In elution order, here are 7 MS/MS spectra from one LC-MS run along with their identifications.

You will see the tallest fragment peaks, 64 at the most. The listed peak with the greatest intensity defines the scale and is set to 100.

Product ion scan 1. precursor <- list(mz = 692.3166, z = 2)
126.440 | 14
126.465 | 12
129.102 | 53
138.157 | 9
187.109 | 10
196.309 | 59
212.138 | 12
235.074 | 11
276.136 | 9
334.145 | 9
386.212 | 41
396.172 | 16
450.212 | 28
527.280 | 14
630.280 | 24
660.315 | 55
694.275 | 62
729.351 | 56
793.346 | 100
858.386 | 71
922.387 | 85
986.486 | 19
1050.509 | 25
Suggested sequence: VSM(+15.99)KEVEDQM(+15.99)R
Probability correct: 99%
Modifications: oxidation on M3 and oxidation on M10
Calculated monoisotopic mass: 1382.6170 Da
Error: +1.2 ppm
Fragment annotation:
126.440 | 14 ?
126.465 | 12 ?
129.102 | 53 ?
138.157 | 9 ?
187.109 | 10 b2
196.309 | 59 ?
212.138 | 12 ?
235.074 | 11 int SM(+15.99)
276.136 | 9 int M(+15.99)K
334.145 | 9 b3
386.212 | 41 y3-CH4SO
396.172 | 16 ?
450.212 | 28 y3
527.280 | 14 b5-CH4SO
630.280 | 24 y5-CH4SO
660.315 | 55 parent-CH4SO(2+)
694.275 | 62 y5
729.351 | 56 y6-CH4SO
793.346 | 100 y6
858.386 | 71 ?
922.387 | 85 y7
986.486 | 19 y8-CH4SO
1050.509 | 25 y8

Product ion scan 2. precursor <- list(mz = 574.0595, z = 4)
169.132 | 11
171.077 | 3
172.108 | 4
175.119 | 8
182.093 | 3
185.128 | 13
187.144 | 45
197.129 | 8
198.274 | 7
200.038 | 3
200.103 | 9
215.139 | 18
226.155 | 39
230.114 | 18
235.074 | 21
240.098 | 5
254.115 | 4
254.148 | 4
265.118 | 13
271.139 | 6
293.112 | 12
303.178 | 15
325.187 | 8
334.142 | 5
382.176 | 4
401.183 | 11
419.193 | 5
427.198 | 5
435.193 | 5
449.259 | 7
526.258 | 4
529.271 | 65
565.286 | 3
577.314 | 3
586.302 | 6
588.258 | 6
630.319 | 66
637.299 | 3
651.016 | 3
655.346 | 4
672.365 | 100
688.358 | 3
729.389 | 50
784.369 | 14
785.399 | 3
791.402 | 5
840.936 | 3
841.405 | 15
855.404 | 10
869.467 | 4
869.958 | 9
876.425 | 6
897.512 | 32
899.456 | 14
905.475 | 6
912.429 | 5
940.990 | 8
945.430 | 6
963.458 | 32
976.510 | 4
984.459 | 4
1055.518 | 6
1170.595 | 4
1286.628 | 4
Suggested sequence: LTQAAAGPVKADGSEPKPSNQVK
Probability correct: 90%
Modifications: none
Calculated monoisotopic mass: 2292.2074 Da
Error: +0.7 ppm
Fragment annotation:
169.132 | 11 ?
171.077 | 3 ?
172.108 | 4 ?
175.119 | 8 ?
182.093 | 3 ?
185.128 | 13 ?
187.144 | 45 a2
197.129 | 8 b2-H2O
198.274 | 7 ?
200.038 | 3 ?
200.103 | 9 int AAG
215.139 | 18 b2
226.155 | 39 ?
230.114 | 18 ?
235.074 | 21 ?
240.098 | 5 ?
254.115 | 4 ?
254.148 | 4 int GPV
265.118 | 13 ?
271.139 | 6 int QAA
293.112 | 12 ?
303.178 | 15 ?
325.187 | 8 b3-H2O
334.142 | 5 ?
382.176 | 4 ?
401.183 | 11 ?
419.193 | 5 ?
427.198 | 5 ?
435.193 | 5 ?
449.259 | 7 y8(2+)
526.258 | 4 int PSNQV
529.271 | 65 ?
565.286 | 3 ?
577.314 | 3 ?
586.302 | 6 ?
588.258 | 6 ?
630.319 | 66 ?
637.299 | 3 ?
651.016 | 3 y20(3+)
655.346 | 4 y6-NH3
672.365 | 100 y6
688.358 | 3 ?
729.389 | 50 ?
784.369 | 14 ?
785.399 | 3 ?
791.402 | 5 ?
840.936 | 3 y16(2+)
841.405 | 15 ?
855.404 | 10 ?
869.467 | 4 y17(2+)
869.958 | 9 ?
876.425 | 6 ?
897.512 | 32 y8
899.456 | 14 ?
905.475 | 6 ?
912.429 | 5 ?
940.990 | 8 ?
945.430 | 6 ?
963.458 | 32 ?
976.510 | 4 ?
984.459 | 4 ?
1055.518 | 6 ?
1170.595 | 4 y11
1286.628 | 4 ?
Looks chimeric with: ALSM(+15.99)VTPEQR, charge 2, m/z 574.29; its peaks: y1 175.119, b2 185.128, y2 303.178, b4 419.193, y4 529.271, y5 630.319, y6 729.389, y7 876.425, y8 963.458

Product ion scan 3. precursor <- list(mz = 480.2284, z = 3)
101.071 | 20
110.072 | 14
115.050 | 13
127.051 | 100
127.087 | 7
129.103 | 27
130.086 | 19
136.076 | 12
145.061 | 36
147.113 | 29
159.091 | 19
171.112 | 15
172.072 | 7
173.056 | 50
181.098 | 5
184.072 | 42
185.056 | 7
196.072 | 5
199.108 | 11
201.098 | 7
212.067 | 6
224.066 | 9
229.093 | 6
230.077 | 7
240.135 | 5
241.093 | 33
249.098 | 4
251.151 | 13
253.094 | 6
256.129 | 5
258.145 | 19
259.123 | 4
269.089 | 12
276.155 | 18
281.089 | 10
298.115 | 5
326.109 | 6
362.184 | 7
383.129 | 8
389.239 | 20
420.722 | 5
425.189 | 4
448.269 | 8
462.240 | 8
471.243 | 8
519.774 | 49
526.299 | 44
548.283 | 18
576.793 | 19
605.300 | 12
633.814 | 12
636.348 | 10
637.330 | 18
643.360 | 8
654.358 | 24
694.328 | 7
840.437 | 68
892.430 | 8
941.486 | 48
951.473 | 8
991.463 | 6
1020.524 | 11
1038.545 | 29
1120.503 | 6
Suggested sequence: GDGGGGPTWQHLEK
Probability correct: 99%
Modifications: none
Calculated monoisotopic mass: 1437.6637 Da
Error: -0.2 ppm
Fragment annotation:
101.071 | 20 imm Q
110.072 | 14 imm H
115.050 | 13 int GG
127.051 | 100 ?
127.087 | 7 ?
129.103 | 27 y1-H2O
130.086 | 19 y1-NH3
136.076 | 12 ?
145.061 | 36 a2
147.113 | 29 y1
159.091 | 19 imm W
171.112 | 15 int PT-CO
172.072 | 7 int GGG
173.056 | 50 b2
181.098 | 5 int PT-H2O
184.072 | 42 ?
185.056 | 7 ?
196.072 | 5 ?
199.108 | 11 int PT
201.098 | 7 ?
212.067 | 6 b3-H2O
224.066 | 9 ?
229.093 | 6 int GGGG
230.077 | 7 b3
240.135 | 5 ?
241.093 | 33 ?
249.098 | 4 ?
251.151 | 13 int HL
253.094 | 6 ?
256.129 | 5 int GPT
258.145 | 19 y2-H2O
259.123 | 4 ?
269.089 | 12 b4-H2O
276.155 | 18 y2
281.089 | 10 ?
298.115 | 5 ?
326.109 | 6 b5-H2O
362.184 | 7 ?
383.129 | 8 b6-H2O
389.239 | 20 y3
420.722 | 5 y6(2+)
425.189 | 4 ?
448.269 | 8 ?
462.240 | 8 y7-H2O(2+)
471.243 | 8 y7(2+)
519.774 | 49 y8(2+)
526.299 | 44 y4
548.283 | 18 y9(2+)
576.793 | 19 y10(2+)
605.300 | 12 y11(2+)
633.814 | 12 y12(2+)
636.348 | 10 y5-H2O
637.330 | 18 y5-NH3
643.360 | 8 ?
654.358 | 24 y5
694.328 | 7 ?
840.437 | 68 y6
892.430 | 8 ?
941.486 | 48 y7
951.473 | 8 ?
991.463 | 6 ?
1020.524 | 11 y8-H2O
1038.545 | 29 y8
1120.503 | 6 ?

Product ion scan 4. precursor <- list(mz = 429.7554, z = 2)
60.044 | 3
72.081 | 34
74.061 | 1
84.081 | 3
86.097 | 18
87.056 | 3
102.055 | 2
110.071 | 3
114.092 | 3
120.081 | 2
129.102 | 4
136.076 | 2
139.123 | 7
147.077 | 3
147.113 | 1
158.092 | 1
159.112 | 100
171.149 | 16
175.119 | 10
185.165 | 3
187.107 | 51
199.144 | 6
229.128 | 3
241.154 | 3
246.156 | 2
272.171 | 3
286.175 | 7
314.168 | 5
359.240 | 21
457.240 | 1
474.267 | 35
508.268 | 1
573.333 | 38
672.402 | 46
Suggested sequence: SVVVDLAR
Probability correct: 99%
Modifications: none
Calculated monoisotopic mass: 857.4971 Da
Error: -1.0 ppm
Fragment annotation:
60.044 | 3 a1
72.081 | 34 imm V
74.061 | 1 ?
84.081 | 3 ?
86.097 | 18 imm L/I
87.056 | 3 ?
102.055 | 2 ?
110.071 | 3 ?
114.092 | 3 ?
120.081 | 2 ?
129.102 | 4 ?
136.076 | 2 ?
139.123 | 7 ?
147.077 | 3 ?
147.113 | 1 ?
158.092 | 1 y1-NH3
159.112 | 100 a2
171.149 | 16 int VV-CO
175.119 | 10 y1
185.165 | 3 ?
187.107 | 51 b2
199.144 | 6 int VV
229.128 | 3 y2-NH3
241.154 | 3 ?
246.156 | 2 y2
272.171 | 3 ?
286.175 | 7 b3
314.168 | 5 int VVD
359.240 | 21 y3
457.240 | 1 y4-NH3
474.267 | 35 y4
508.268 | 1 ?
573.333 | 38 y5
672.402 | 46 y6

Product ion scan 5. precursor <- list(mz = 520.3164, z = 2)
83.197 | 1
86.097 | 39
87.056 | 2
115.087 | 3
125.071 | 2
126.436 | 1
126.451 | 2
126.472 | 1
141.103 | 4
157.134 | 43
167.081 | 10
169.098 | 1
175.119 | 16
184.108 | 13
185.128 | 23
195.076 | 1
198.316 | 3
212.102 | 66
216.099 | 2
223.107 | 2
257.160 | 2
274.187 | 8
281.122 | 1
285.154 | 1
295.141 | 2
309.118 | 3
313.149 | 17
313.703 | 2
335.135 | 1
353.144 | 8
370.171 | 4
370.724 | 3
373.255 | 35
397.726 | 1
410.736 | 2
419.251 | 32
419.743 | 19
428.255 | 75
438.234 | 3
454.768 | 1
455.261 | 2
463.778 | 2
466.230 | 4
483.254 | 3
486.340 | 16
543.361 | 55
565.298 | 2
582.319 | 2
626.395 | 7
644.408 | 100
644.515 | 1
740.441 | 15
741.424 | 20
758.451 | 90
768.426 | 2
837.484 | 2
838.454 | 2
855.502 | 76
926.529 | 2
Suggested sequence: LAPNTGIVVR
Probability correct: 99%
Modifications: none
Calculated monoisotopic mass: 1038.6186 Da
Error: -0.3 ppm
Fragment annotation:
83.197 | 1 ?
86.097 | 39 imm L/I
87.056 | 2 imm N
115.087 | 3 ?
125.071 | 2 ?
126.436 | 1 ?
126.451 | 2 ?
126.472 | 1 ?
141.103 | 4 int AP-CO
157.134 | 43 a2
167.081 | 10 ?
169.098 | 1 int AP
175.119 | 16 y1
184.108 | 13 int PN-CO
185.128 | 23 b2
195.076 | 1 ?
198.316 | 3 ?
212.102 | 66 int PN
216.099 | 2 int NT
223.107 | 2 ?
257.160 | 2 y2-NH3
274.187 | 8 y2
281.122 | 1 ?
285.154 | 1 ?
295.141 | 2 int PNT-H2O
309.118 | 3 ?
313.149 | 17 int PNT
313.703 | 2 y6-H2O(2+)
335.135 | 1 ?
353.144 | 8 ?
370.171 | 4 int PNTG
370.724 | 3 y7-H2O(2+)
373.255 | 35 y3
397.726 | 1 ?
410.736 | 2 ?
419.251 | 32 y8-H2O(2+)
419.743 | 19 y8-NH3(2+)
428.255 | 75 y8(2+)
438.234 | 3 ?
454.768 | 1 y9-H2O(2+)
455.261 | 2 y9-NH3(2+)
463.778 | 2 y9(2+)
466.230 | 4 ?
483.254 | 3 int PNTGI
486.340 | 16 y4
543.361 | 55 y5
565.298 | 2 ?
582.319 | 2 ?
626.395 | 7 y6-H2O
644.408 | 100 y6
644.515 | 1 ?
740.441 | 15 y7-H2O
741.424 | 20 y7-NH3
758.451 | 90 y7
768.426 | 2 ?
837.484 | 2 ?
838.454 | 2 ?
855.502 | 76 y8
926.529 | 2 ?

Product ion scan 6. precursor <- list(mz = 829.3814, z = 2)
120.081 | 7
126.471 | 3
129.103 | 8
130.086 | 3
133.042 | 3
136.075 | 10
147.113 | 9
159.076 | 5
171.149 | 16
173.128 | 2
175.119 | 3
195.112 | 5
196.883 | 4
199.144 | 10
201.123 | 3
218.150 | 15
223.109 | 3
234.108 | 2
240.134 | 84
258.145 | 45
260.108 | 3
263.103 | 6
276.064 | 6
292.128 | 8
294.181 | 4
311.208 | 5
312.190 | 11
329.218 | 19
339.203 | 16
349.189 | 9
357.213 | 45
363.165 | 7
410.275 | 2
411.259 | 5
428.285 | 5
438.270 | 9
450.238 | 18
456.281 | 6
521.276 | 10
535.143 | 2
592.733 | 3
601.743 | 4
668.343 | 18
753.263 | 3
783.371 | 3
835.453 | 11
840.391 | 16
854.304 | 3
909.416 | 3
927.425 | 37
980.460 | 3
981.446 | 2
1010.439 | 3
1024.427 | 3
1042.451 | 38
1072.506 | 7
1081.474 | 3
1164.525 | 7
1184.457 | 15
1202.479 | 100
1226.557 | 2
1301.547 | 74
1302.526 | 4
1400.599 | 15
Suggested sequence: MNSVEM(+15.99)DPEITTFK
Probability correct: 90%
Modifications: oxidation on M6
Calculated monoisotopic mass: 1656.7375 Da
Error: +6.5 ppm
Fragment annotation:
120.081 | 7 imm F
126.471 | 3 ?
129.103 | 8 y1-H2O
130.086 | 3 y1-NH3
133.042 | 3 ?
136.075 | 10 ?
147.113 | 9 y1
159.076 | 5 ?
171.149 | 16 ?
173.128 | 2 ?
175.119 | 3 ?
195.112 | 5 ?
196.883 | 4 ?
199.144 | 10 ?
201.123 | 3 ?
218.150 | 15 ?
223.109 | 3 ?
234.108 | 2 ?
240.134 | 84 ?
258.145 | 45 ?
260.108 | 3 ?
263.103 | 6 ?
276.064 | 6 ?
292.128 | 8 ?
294.181 | 4 y2
311.208 | 5 ?
312.190 | 11 ?
329.218 | 19 ?
339.203 | 16 ?
349.189 | 9 ?
357.213 | 45 ?
363.165 | 7 ?
410.275 | 2 ?
411.259 | 5 ?
428.285 | 5 ?
438.270 | 9 ?
450.238 | 18 ?
456.281 | 6 ?
521.276 | 10 ?
535.143 | 2 ?
592.733 | 3 ?
601.743 | 4 ?
668.343 | 18 ?
753.263 | 3 ?
783.371 | 3 ?
835.453 | 11 y7
840.391 | 16 ?
854.304 | 3 ?
909.416 | 3 ?
927.425 | 37 ?
980.460 | 3 ?
981.446 | 2 ?
1010.439 | 3 ?
1024.427 | 3 ?
1042.451 | 38 ?
1072.506 | 7 ?
1081.474 | 3 ?
1164.525 | 7 ?
1184.457 | 15 ?
1202.479 | 100 ?
1226.557 | 2 y10
1301.547 | 74 ?
1302.526 | 4 ?
1400.599 | 15 ?

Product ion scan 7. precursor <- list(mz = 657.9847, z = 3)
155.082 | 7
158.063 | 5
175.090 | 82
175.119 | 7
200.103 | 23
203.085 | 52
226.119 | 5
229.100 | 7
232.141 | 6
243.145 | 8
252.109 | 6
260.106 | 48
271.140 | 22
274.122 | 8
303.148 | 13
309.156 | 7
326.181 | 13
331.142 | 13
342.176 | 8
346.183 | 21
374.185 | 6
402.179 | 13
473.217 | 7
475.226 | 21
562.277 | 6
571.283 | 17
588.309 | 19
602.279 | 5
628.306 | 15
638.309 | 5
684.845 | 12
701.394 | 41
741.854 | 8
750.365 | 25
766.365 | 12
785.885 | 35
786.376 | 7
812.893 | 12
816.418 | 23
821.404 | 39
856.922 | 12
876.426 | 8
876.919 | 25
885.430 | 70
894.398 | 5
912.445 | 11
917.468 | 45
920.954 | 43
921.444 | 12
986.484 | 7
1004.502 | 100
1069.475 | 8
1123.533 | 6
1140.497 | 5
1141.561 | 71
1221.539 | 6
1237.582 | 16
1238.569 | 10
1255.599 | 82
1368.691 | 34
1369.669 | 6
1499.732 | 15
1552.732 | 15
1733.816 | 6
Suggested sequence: MAGAAAMLNHSTDLLENGR
Probability correct: 99%
Modifications: none
Calculated monoisotopic mass: 1970.9302 Da
Error: +1.0 ppm
Fragment annotation:
155.082 | 7 ?
158.063 | 5 ?
175.090 | 82 a2
175.119 | 7 y1
200.103 | 23 int AGA
203.085 | 52 b2
226.119 | 5 ?
229.100 | 7 ?
232.141 | 6 y2
243.145 | 8 ?
252.109 | 6 int NH
260.106 | 48 b3
271.140 | 22 int AGAA
274.122 | 8 int AAM
303.148 | 13 a4
309.156 | 7 ?
326.181 | 13 ?
331.142 | 13 b4
342.176 | 8 ?
346.183 | 21 y3
374.185 | 6 a5
402.179 | 13 b5
473.217 | 7 b6
475.226 | 21 y4
562.277 | 6 y10-H2O(2+)
571.283 | 17 y10(2+)
588.309 | 19 y5
602.279 | 5 ?
628.306 | 15 y11(2+)
638.309 | 5 ?
684.845 | 12 y12(2+)
701.394 | 41 y6
741.854 | 8 y13-NH3(2+)
750.365 | 25 y13(2+)
766.365 | 12 ?
785.885 | 35 y14(2+)
786.376 | 7 ?
812.893 | 12 y15-NH3(2+)
816.418 | 23 y7
821.404 | 39 y15(2+)
856.922 | 12 y16(2+)
876.426 | 8 y17-H2O(2+)
876.919 | 25 y17-NH3(2+)
885.430 | 70 y17(2+)
894.398 | 5 ?
912.445 | 11 y18-NH3(2+)
917.468 | 45 y8
920.954 | 43 y18(2+)
921.444 | 12 ?
986.484 | 7 y9-H2O
1004.502 | 100 y9
1069.475 | 8 ?
1123.533 | 6 ?
1140.497 | 5 ?
1141.561 | 71 y10
1221.539 | 6 ?
1237.582 | 16 y11-H2O
1238.569 | 10 y11-NH3
1255.599 | 82 y11
1368.691 | 34 y12
1369.669 | 6 ?
1499.732 | 15 y13
1552.732 | 15 ?
1733.816 | 6 ?

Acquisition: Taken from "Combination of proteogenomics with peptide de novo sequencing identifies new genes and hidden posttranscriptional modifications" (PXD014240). Sample from Sordaria macrospora. Sample details: strain: R19027 (wild type); genotype: wild type; genome: PRJNA391581; material: mycelium; time: 7 days; medium: BMM liquid medium; method: trypsin digestion, pH 8. Cleavage enzyme: trypsin.